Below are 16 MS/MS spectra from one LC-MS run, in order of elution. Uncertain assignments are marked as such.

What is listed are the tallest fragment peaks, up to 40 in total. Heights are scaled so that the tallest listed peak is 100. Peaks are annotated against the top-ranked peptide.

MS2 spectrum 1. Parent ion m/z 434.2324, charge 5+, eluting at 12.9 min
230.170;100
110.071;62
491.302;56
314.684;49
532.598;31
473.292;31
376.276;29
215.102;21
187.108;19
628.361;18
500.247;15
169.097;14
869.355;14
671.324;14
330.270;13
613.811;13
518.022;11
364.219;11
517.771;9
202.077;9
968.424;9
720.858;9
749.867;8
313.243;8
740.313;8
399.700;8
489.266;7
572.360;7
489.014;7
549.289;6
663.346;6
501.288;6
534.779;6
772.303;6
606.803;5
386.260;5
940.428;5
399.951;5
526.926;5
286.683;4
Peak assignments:
* 110.07 = Imm-H
* 187.11 = a2
* 215.10 = b2
* 230.17 = tag ion
* 286.68 = b3(2+)
* 314.68 = y3(2+)
* 364.22 = y4(2+)
* 376.28 = y1
* 473.29 = y2-H2O
* 491.30 = y2
* 500.25 = y10(3+)
* 532.60 = y11(3+)
* 534.78 = y7(2+)
* 572.36 = b3
* 628.36 = y3
* 720.86 = b10(2+)
* 740.31 = internal PNC[Carbamidomethyl]RPD
* 749.87 = y10(2+)
Suggested sequence: VDK[TMT6plex]PNC[Carbamidomethyl]RPDEVHDK[TMT6plex]
Chance of being right: 99%

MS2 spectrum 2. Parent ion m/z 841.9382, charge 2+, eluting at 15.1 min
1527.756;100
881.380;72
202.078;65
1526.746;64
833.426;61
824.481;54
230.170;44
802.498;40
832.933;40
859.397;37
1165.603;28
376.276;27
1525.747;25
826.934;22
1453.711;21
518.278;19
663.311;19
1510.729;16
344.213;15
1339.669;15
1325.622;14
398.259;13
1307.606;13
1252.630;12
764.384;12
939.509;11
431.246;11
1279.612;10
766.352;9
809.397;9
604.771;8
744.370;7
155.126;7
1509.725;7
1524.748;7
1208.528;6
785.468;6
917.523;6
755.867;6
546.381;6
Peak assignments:
* 230.17 = tag ion
* 344.21 = b1
* 376.28 = y1
* 431.25 = b2
* 518.28 = b3
* 546.38 = y3
* 744.37 = b5
* 785.47 = y5-NH3
* 802.50 = y5
* 832.93 = parent-H2O(2+)
* 833.43 = parent-NH3(2+)
* 881.38 = b6
* 939.51 = y6
* 1165.60 = y8
* 1208.53 = b9
* 1252.63 = y9
* 1279.61 = a10
* 1307.61 = b10
* 1339.67 = y10
Suggested sequence: [TMT6plex]-NSSPEDQQAVK[TMT6plex] with a sodium ion in place of a proton (+21.982 Da); the site is not settled
Chance of being right: 90%

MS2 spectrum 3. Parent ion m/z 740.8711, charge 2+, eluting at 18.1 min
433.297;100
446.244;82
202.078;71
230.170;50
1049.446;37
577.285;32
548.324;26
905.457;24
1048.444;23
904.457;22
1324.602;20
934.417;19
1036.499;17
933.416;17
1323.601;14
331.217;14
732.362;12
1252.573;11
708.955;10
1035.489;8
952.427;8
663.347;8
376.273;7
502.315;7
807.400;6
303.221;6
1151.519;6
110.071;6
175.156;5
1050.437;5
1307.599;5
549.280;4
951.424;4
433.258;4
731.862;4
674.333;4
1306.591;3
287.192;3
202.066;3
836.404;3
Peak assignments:
* 230.17 = tag ion
* 303.22 = a1
* 331.22 = b1
* 376.27 = y1
* 433.30 = y2
* 446.24 = b2
* 548.32 = y3
* 577.29 = b3
* 663.35 = y4
* 674.33 = b4
* 731.86 = parent-H2O(2+)
* 732.36 = parent-NH3(2+)
* 807.40 = y6
* 904.46 = y7
* 905.46 = y7+i
* 933.42 = b7
* 934.42 = b7+i
* 1035.49 = y8
* 1048.44 = b8
Suggested sequence: [TMT6plex]-TDMPGSDN[Deamidated]GK[TMT6plex]
Chance of being right: 99%

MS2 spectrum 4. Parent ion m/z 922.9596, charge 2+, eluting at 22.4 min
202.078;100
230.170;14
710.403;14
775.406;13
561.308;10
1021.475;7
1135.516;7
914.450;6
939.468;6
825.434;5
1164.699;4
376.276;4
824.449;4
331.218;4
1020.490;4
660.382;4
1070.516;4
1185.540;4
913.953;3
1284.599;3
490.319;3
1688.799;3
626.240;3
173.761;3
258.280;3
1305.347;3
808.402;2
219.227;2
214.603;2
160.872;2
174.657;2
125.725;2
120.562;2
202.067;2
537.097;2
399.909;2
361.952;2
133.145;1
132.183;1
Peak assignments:
* 230.17 = tag ion
* 331.22 = b1
* 376.28 = y1
* 490.32 = y2
* 561.31 = b3
* 660.38 = b4
* 710.40 = y4
* 775.41 = b5
* 808.40 = y5-NH3
* 825.43 = y5
* 913.95 = parent-H2O(2+)
* 914.45 = parent-NH3(2+)
* 939.47 = y6
* 1020.49 = b7
* 1070.52 = y7
* 1135.52 = b8
* 1185.54 = y8
* 1284.60 = y9
Suggested sequence: [TMT6plex]-TTEVDMNN[Deamidated]GYNK[TMT6plex]
Chance of being right: 95%

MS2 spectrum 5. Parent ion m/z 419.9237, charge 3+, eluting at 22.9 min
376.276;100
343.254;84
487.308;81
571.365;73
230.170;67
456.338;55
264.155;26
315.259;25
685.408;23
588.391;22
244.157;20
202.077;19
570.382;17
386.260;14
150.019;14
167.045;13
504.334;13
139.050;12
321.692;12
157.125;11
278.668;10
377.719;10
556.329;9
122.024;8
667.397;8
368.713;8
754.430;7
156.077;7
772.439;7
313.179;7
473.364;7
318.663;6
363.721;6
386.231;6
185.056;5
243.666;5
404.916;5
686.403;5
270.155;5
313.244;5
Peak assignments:
* 230.17 = tag ion
* 244.16 = y2-NH3(2+)
* 278.67 = y3-NH3(2+)
* 315.26 = a1
* 343.25 = b1
* 376.28 = y1
* 456.34 = b2
* 487.31 = y2-NH3
* 504.33 = y2
* 556.33 = y3-NH3
* 571.37 = b3
* 667.40 = b4-H2O
* 685.41 = b4
* 754.43 = b5
Suggested sequence: [TMT6plex]-ILDNS[Dehydrated]QK[TMT6plex]
Chance of being right: 90%

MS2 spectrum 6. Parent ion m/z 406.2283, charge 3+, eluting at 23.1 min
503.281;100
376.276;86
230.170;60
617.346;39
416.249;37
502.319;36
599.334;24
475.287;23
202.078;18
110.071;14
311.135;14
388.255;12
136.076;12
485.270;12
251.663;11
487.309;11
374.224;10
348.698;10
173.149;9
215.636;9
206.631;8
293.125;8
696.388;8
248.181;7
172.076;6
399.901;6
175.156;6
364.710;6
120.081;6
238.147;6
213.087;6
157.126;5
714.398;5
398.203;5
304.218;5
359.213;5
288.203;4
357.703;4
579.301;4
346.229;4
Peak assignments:
* 213.09 = internal PD
* 230.17 = tag ion
* 251.66 = y3(2+)
* 348.70 = y5-H2O(2+)
* 357.70 = y5(2+)
* 376.28 = y1
* 388.26 = a1
* 416.25 = b1
* 475.29 = a2
* 485.27 = b2-H2O
* 502.32 = y3
* 503.28 = b2
* 599.33 = y4-H2O
* 617.35 = y4
* 696.39 = y5-H2O
* 714.40 = y5
Suggested sequence: [TMT6plex]-WSPDGS[Dehydrated]K[TMT6plex]
Chance of being right: 85%

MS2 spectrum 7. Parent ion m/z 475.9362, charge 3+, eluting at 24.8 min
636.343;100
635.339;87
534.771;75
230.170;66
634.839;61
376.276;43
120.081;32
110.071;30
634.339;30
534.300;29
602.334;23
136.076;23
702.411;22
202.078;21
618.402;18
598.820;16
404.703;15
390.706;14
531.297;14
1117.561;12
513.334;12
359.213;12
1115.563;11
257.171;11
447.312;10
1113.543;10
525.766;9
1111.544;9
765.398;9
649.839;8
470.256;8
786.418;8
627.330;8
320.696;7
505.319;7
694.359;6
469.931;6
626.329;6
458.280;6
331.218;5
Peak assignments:
* 230.17 = tag ion
* 331.22 = a1
* 359.21 = b1
* 376.28 = y1
* 458.28 = b2
* 469.93 = parent-H2O(3+)
* 505.32 = y2
* 534.30 = y7(2+)
* 618.40 = y3
Suggested sequence: [TMT6plex]-EVAQELEK[TMT6plex] + a sodium ion in place of a proton (+21.982 Da) (site open)
Chance of being right: 40%

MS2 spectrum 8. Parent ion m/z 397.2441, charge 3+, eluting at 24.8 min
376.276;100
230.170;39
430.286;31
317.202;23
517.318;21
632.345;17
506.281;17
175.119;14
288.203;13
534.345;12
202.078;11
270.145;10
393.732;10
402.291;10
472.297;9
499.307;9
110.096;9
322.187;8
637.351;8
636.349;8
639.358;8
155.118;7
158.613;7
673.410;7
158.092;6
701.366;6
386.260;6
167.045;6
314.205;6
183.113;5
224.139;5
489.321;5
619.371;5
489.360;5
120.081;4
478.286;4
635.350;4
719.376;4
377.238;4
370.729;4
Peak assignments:
* 155.12 = internal S[Dehydrated]L-CO
* 183.11 = internal S[Dehydrated]L
* 230.17 = tag ion
* 317.20 = b1
* 376.28 = y1
* 402.29 = a2
* 430.29 = b2
* 489.32 = a3
* 489.36 = y2
* 499.31 = b3-H2O
* 517.32 = b3
* 632.35 = b4
* 673.41 = y4
* 701.37 = b5
Suggested sequence: [TMT6plex]-SLSDS[Dehydrated]LK[TMT6plex]
Chance of being right: 85%

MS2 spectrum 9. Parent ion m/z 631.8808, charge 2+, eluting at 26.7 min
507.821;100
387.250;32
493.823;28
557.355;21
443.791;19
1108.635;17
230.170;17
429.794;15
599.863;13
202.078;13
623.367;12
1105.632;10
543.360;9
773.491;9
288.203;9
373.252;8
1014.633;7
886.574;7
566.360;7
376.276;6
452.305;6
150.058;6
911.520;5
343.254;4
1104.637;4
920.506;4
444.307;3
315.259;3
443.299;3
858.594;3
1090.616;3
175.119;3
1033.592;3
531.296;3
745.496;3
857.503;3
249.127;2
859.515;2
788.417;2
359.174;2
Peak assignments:
* 230.17 = tag ion
* 315.26 = a1
* 343.25 = b1
* 376.28 = y1
* 623.37 = parent-NH3(2+)
* 788.42 = b5
* 920.51 = y6
Suggested sequence: [TMT6plex]-IAENMVK[TMT6plex]
Chance of being right: 30%

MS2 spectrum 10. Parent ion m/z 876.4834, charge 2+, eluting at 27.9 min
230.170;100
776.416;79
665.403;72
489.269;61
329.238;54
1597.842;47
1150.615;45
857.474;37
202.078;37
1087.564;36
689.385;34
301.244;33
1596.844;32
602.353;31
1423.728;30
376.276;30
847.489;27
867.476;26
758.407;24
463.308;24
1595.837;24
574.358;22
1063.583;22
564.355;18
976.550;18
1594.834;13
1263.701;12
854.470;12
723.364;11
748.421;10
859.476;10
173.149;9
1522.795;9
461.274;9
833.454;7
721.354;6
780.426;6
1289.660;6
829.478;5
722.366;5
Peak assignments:
* 230.17 = tag ion
* 301.24 = a1
* 329.24 = b1
* 376.28 = y1
* 461.27 = a2
* 463.31 = y2
* 489.27 = b2
* 564.36 = y3
* 574.36 = a3
* 602.35 = b3
* 665.40 = y4
* 689.39 = b4
* 748.42 = a5
* 758.41 = b5-H2O
* 776.42 = b5
* 780.43 = y5
* 857.47 = b6-H2O
* 859.48 = y6-H2O
* 867.48 = parent-H2O(2+)
* 976.55 = y7
* 1063.58 = y8
* 1087.56 = b8
* 1150.62 = y9
* 1263.70 = y10
* 1289.66 = b10
* 1423.73 = y11
Suggested sequence: [TMT6plex]-VC[Carbamidomethyl]ISSVPDTTSK[TMT6plex]
Chance of being right: 99%

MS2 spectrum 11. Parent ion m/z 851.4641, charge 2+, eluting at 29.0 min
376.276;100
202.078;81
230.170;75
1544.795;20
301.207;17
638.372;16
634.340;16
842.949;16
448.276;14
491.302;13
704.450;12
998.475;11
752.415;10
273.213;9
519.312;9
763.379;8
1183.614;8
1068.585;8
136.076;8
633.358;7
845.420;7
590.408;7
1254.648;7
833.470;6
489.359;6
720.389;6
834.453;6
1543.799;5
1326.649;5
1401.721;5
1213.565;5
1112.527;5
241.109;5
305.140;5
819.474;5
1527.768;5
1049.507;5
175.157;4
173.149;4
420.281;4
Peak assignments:
* 136.08 = Imm-Y
* 230.17 = tag ion
* 273.21 = a1
* 301.21 = b1
* 376.28 = y1
* 420.28 = a2
* 448.28 = b2
* 489.36 = y2
* 519.31 = b3
* 590.41 = y3
* 633.36 = b4
* 704.45 = y4
* 720.39 = b5
* 819.47 = y5
* 842.95 = parent-NH3(2+)
* 998.48 = b7
* 1112.53 = b8
* 1183.61 = y8
* 1213.57 = b9
* 1254.65 = y9
* 1326.65 = b10
* 1401.72 = y10
Suggested sequence: [TMT6plex]-AFANSYN[Deamidated]NTLK[TMT6plex]
Chance of being right: 80%
Other possibilities: [TMT6plex]-AFAN[Deamidated]SYNNTLK[TMT6plex] 20%

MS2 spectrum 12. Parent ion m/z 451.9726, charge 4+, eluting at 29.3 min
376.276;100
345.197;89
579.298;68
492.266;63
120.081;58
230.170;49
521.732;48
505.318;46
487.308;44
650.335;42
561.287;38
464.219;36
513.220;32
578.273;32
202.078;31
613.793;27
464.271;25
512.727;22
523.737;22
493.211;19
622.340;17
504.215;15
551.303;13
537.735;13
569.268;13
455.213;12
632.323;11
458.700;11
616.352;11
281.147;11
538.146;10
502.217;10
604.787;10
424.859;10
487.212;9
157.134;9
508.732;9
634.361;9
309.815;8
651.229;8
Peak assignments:
* 120.08 = Imm-F
* 230.17 = tag ion
* 345.20 = b1
* 376.28 = y1
* 455.21 = y6-H2O(2+)
* 464.22 = y6(2+)
* 464.27 = a2
* 487.31 = y2-H2O
* 492.27 = b2
* 505.32 = y2
* 512.73 = y7-H2O(2+)
* 513.22 = y7-NH3(2+)
* 521.73 = y7(2+)
* 551.30 = a3
* 561.29 = b3-H2O
* 569.27 = y8-H2O(2+)
* 578.27 = y8(2+)
* 579.30 = b3
* 604.79 = y9-H2O(2+)
* 613.79 = y9(2+)
* 622.34 = a4
* 632.32 = b4-H2O
* 650.34 = b4
Suggested sequence: [TMT6plex]-DFSAIDSAPEEK[TMT6plex] with a calcium ion in place of two protons (+37.947 Da) (unlocalised)
Chance of being right: 90%

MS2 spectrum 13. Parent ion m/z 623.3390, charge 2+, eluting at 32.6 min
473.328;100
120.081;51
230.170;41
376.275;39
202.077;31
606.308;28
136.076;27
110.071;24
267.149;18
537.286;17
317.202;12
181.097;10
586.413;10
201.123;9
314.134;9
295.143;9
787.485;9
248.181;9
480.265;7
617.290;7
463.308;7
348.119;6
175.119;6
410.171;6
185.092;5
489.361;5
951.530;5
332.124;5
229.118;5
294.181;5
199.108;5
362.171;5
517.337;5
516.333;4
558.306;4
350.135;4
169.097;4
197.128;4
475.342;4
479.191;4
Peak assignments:
* 120.08 = Imm-F
* 136.08 = Imm-Y
* 230.17 = tag ion
* 267.15 = a2
* 295.14 = b2
* 332.12 = internal FDS-H2O
* 350.14 = internal FDS
* 376.28 = y1
* 410.17 = b3
* 473.33 = y2
* 479.19 = b4-H2O
* 586.41 = y3
* 951.53 = y6
Suggested sequence: FFDSYIPK[TMT6plex]
Chance of being right: 98%

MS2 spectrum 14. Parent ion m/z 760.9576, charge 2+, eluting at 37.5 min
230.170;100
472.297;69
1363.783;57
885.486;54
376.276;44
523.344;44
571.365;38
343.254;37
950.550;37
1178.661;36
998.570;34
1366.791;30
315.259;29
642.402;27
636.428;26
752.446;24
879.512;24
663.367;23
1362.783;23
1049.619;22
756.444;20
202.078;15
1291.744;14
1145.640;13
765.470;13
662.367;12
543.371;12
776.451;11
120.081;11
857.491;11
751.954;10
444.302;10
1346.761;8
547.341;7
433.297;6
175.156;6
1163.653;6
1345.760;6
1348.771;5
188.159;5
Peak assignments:
* 120.08 = Imm-F
* 230.17 = tag ion
* 315.26 = a1
* 343.25 = b1
* 376.28 = y1
* 444.30 = a2
* 472.30 = b2
* 523.34 = y2
* 543.37 = a3
* 571.37 = b3
* 636.43 = y3
* 642.40 = b4
* 751.95 = parent-H2O(2+)
* 752.45 = parent-NH3(2+)
* 756.44 = b5
* 765.47 = y4
* 857.49 = a6
* 879.51 = y5
* 885.49 = b6
* 950.55 = y6
* 998.57 = b7
* 1049.62 = y7
* 1145.64 = b8
* 1178.66 = y8
Suggested sequence: [TMT6plex]-IEVANEIFK[TMT6plex]
Chance of being right: 99%

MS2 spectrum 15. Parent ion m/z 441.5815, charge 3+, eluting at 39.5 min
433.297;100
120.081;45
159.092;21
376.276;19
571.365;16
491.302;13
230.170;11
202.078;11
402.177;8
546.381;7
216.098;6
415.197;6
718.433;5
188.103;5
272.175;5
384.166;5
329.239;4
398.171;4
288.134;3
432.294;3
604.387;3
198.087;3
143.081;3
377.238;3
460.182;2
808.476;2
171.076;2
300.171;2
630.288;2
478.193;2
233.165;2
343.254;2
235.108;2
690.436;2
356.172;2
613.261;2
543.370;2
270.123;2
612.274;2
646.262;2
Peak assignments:
* 120.08 = Imm-F
* 159.09 = Imm-W
* 188.10 = a2
* 198.09 = b2-H2O
* 216.10 = b2
* 230.17 = tag ion
* 270.12 = internal TW-H2O
* 272.18 = internal WI-CO
* 288.13 = internal TW
* 300.17 = internal WI
* 376.28 = y1
* 384.17 = b3-H2O
* 402.18 = b3
* 415.20 = internal WID
* 433.30 = y2
* 546.38 = y3
* 612.27 = b5-H2O
* 613.26 = b5-NH3
* 630.29 = b5
* 808.48 = y5
Suggested sequence: NTWIDFIGK[TMT6plex]
Chance of being right: 99%

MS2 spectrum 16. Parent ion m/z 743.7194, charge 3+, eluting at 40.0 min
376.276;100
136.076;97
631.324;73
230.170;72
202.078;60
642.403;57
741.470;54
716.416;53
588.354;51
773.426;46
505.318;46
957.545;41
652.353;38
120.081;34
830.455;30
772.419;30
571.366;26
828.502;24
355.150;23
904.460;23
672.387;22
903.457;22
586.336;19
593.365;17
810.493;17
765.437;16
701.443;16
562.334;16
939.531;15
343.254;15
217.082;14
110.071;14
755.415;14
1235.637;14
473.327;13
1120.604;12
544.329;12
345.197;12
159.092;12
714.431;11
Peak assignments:
* 136.08 = Imm-Y
* 159.09 = Imm-W
* 230.17 = tag ion
* 376.28 = y1
* 505.32 = y2
* 544.33 = y3-H2O
* 562.33 = y3
* 586.34 = b4
* 755.42 = y5-H2O
* 772.42 = b5
* 773.43 = y5
* 830.46 = y6
* 903.46 = b6
* 904.46 = b6+i
Suggested sequence: [TMT6plex]-EGGIWMYTMVGPNGEK[TMT6plex] with an M+2 precursor
Chance of being right: 99%

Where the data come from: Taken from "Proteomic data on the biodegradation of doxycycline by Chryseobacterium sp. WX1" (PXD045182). Sample source (organism): Chryseobacterium sp. P567. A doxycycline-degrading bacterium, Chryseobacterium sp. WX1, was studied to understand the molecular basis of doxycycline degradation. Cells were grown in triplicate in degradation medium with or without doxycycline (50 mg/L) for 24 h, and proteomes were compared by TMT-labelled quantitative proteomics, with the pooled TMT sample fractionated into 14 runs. Digestion was done with trypsin. Data were collected with HCD fragmentation on Orbitrap Exploris 480.